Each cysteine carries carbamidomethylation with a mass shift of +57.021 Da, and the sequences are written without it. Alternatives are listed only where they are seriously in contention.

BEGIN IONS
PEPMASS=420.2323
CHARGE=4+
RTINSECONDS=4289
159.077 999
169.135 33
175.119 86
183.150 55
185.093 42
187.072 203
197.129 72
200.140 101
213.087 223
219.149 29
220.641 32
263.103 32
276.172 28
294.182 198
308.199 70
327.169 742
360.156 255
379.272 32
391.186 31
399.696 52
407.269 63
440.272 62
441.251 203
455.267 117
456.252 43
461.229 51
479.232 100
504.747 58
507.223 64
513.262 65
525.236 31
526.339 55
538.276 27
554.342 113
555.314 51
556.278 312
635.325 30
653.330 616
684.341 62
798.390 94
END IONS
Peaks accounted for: 175.12 (y1 +R), 440.27 (y3 +HK), 220.64 (y3++), 684.34 (y5 +ED), 798.39 (y6 +N), 399.70 (y6++), 513.26 (y8++ +NL), 197.13 (b2 +VP), 294.18 (b3 +P), 407.27 (b4 +I), 554.34 (b5 +F), 538.28 (y4-NH3), 391.19 (y6-NH3++), 504.75 (y8-NH3++), 276.17 (b3-H2O), 169.14 (a2), 379.27 (a4), 526.34 (a5)
Match: VPPIFVNLNEDHKR
Probability: 0.99
Precursor error: +0.2 ppm
Bond coverage: 9 of 13
Organism: Bombyx mori
Measured neutral mass: 1676.900 Da
Order not fixed by the main ion series: V1-P2, N7-L8, E10-D11, H12-K13

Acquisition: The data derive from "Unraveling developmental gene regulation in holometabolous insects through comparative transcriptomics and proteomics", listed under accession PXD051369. Sample from Bombyx mori. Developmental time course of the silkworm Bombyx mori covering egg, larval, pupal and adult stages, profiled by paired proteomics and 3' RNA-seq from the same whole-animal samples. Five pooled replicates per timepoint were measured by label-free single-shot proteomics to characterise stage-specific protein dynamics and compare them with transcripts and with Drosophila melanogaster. Sample details: material: whole animal; time: pupa, day 3 post-pupation; stage: pupa. Peptides were produced with trypsin as the protease. How were the spectra acquired? On Orbitrap Exploris 480, using HCD.